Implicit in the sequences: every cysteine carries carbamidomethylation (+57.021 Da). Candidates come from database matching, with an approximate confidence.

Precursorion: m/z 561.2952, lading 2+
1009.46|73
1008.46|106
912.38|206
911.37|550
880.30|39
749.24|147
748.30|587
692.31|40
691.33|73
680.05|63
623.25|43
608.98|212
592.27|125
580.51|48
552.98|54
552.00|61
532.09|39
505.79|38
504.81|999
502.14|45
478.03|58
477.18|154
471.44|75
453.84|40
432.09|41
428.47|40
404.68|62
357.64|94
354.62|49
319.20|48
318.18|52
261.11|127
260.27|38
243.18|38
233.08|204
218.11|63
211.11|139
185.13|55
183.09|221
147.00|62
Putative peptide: LPYGVDSATAK, near certain, 99%
PTMs: none | Calculated monoisotopic mass: 1120.5764 Da | Share of listed intensity explained: 70% | Backbone bonds with an ion: 9 of 10 | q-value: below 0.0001 | Protein match: Acyl-CoA dehydrogenase, C-terminal domain protein (HMPREF0389_00744, D6GPX1) | Species: Filifactor alocis
Marked peaks: 147.00 [y1]; 183.09 [a2]; 211.11 [b2]; 218.11 [y2]; 319.20 [y3]; 477.18 [y5]; 478.03 [y5 iso1]; 504.81 [y10^2]; 592.27 [y6]; 691.33 [y7]; 692.31 [y7 iso1]; 748.30 [y8]; 749.24 [y8 iso1]; 911.37 [y9]; 912.38 [y9 iso1]; 1008.46 [y10]; 1009.46 [y10 iso1]

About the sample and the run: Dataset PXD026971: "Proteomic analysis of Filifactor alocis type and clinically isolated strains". Species: Filifactor alocis. Recorded for this sample: material: cells; medium: fastidious anaerobe agar; time: 3 days; extract: tryptic digest (PreOmics iST). The proteins underwent trypsin digestion. Instrument: Orbitrap Fusion, HCD. Low-resolution MS/MS; allow 0.5 m/z on fragment masses.